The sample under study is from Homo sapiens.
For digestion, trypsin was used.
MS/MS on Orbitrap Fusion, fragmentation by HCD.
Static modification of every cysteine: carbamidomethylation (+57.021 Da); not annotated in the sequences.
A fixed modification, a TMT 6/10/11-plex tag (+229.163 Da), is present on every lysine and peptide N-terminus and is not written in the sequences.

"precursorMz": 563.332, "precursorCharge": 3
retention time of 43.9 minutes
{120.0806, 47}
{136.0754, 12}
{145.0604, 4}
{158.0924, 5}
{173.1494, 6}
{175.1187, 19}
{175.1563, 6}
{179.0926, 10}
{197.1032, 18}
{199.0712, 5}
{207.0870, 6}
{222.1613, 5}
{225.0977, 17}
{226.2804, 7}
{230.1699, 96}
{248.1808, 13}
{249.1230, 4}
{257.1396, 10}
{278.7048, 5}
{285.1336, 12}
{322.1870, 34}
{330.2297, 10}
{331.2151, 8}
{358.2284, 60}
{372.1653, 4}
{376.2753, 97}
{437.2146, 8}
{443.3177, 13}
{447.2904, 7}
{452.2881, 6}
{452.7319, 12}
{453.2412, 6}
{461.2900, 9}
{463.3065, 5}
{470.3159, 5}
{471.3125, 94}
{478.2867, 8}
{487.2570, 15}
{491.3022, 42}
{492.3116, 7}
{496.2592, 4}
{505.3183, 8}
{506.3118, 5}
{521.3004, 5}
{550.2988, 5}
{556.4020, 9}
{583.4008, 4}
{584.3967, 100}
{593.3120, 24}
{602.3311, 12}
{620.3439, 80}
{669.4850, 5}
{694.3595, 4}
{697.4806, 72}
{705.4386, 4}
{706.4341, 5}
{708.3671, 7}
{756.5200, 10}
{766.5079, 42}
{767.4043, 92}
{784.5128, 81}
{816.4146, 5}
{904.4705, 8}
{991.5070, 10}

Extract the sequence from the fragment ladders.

The neutral mass calculated from the precursor m/z 563.332 and charge 3+ is 1686.974 Da.

y ladder, read from the C-terminal end, beginning with water plus a proton (19.018):
y1 376.2753: +357.2575 = K(+229.16)
y2 491.3022: +115.0269 = D
y3 620.3439: +129.0417 = E
y5 904.4705: +284.1266 = a gap (could be F + H, in either order)
y6 991.5070: +87.0365 = S
MH+ minus the last y ion: 696.47 = a gap (residues unknown)

b-ion series, N-terminus onward, starting at 1.007 (a proton):
b1 358.2284: +357.2211 = Q with the terminal +229.16
b2 471.3125: +113.0841 = L/I
b3 584.3967: +113.0842 = L/I
b4 697.4806: +113.0839 = L/I
b5 784.5128: +87.0322 = S

Sequence with mass gaps: QLLLS(284.1266 Da)EDK. L stands for leucine or isoleucine, which have the same mass.

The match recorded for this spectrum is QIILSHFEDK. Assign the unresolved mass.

HF accounts for the 284.1266 gap (calc. 284.127).
The peptide's calculated mass is 1686.971 Da.

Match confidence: high
Fragment annotation:
584.3967  b3
376.2753  y1
230.1699  intact tag
471.3125  b2
784.5128  b5
620.3439  y3
697.4806  b4
358.2284  b1
120.0806  immonium F
491.3022  y2
766.5079  b5-H2O
197.1032  internal SH-CO
225.0977  internal SH
443.3177  a2
285.1336  internal HF
602.3311  y3-H2O
756.5200  a5
991.5070  y6
330.2297  a1
257.1396  internal HF-CO
556.4020  a3
461.2900  b6 2+
904.4705  y5
452.2881  b6-H2O 2+
207.0870  internal SH-H2O
669.4850  a4
372.1653  internal SHF
496.2592  y6 2+